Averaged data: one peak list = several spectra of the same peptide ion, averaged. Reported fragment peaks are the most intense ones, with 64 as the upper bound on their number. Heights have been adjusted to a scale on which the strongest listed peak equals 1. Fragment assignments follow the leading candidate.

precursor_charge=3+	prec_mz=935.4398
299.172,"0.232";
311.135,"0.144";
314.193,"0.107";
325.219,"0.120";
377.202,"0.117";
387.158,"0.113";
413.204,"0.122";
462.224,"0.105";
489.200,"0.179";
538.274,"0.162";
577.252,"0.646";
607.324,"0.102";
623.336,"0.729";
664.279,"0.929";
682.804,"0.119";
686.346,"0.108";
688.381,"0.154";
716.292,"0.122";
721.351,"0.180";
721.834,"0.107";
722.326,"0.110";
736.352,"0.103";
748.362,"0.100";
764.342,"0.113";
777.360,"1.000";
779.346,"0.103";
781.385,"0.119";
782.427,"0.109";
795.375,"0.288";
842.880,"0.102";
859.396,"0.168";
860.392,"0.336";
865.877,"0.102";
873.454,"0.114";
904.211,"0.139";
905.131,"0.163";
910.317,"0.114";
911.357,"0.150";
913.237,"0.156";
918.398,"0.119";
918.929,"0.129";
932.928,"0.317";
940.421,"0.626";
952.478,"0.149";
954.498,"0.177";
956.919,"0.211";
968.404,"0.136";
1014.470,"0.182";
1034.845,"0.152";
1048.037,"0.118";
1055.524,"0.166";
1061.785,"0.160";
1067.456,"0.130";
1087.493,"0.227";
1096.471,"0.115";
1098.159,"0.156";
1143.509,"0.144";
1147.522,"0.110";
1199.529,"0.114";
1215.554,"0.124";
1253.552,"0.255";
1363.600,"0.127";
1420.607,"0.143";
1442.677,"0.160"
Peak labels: 299.172 is b4, 311.135 is internal-FY, 462.224 is y4, 577.252 is y5, 623.336 is b7, 664.279 is y6, 777.360 is y7, 940.421 is y8, 954.498 is b10, 1055.524 is b11, 1087.493 is y9, 1199.529 is y10-NH3, 1253.552 is y21^2, 1363.600 is y11
Interpretation: GVAAPLNPAYTQEEFEFYLSDSEAR, 0.90
Molecular formula: C126H182N30O43; Order taken from the database: G1-A4, P5-N7, P8-Y10, Q12-E14, F15-E16, S22-R25

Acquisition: This one is from Zea mays. Fragmentation technique: CID.